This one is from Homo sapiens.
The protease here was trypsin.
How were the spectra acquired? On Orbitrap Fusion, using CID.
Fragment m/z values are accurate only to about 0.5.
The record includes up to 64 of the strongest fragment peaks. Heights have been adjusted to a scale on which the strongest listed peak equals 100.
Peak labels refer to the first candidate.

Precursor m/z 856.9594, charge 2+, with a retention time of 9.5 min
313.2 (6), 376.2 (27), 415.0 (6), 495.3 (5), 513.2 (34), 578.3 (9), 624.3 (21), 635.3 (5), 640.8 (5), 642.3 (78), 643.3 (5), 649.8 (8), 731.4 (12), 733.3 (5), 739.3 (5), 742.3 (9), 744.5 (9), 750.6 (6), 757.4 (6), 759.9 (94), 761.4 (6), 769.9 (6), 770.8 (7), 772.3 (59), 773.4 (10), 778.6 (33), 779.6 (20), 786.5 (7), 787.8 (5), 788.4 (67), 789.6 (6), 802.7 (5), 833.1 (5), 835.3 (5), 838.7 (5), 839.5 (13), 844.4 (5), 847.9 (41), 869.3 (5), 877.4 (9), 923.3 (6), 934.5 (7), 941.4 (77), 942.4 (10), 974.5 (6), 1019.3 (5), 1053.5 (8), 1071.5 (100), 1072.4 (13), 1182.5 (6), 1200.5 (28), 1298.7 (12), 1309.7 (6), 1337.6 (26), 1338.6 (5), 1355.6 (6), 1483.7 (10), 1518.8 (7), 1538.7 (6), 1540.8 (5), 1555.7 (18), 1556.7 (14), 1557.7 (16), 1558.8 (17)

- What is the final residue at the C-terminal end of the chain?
  K (lysine).

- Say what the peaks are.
  y1 (376.2), y2 (513.2), y3 (642.3), y4 (757.4), y5 (844.4), y6 (941.4), y7 (1298.7), y7++ (649.8), y8++ (731.4), y9 (1518.8), y9++ (759.9), y10++ (788.4), b4 (415.0), b5 (772.3), b6 (869.3), b8 (1071.5), b9 (1200.5), b10 (1337.6), y2-H2O (495.3), y3-H2O (624.3), y4-H2O (739.3), y6-H2O (923.3), y7-H2O++ (640.8), y10-H2O (1557.7), y10-NH3 (1558.8), b8-H2O (1053.5), b9-H2O (1182.5), parent-H2O++ (847.9), y3 isotope (643.3), b5 isotope (773.4), y6 isotope (942.4), b8 isotope (1072.4), b10 isotope (1338.6)

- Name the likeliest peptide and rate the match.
  HGGYK[TMT6plex]PSDEHK[TMT6plex] (prob. 99%)

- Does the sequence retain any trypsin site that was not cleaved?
  No site was missed.

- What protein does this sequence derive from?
  Creatine kinase B-type (CKB, P12277), residues 97 to 107.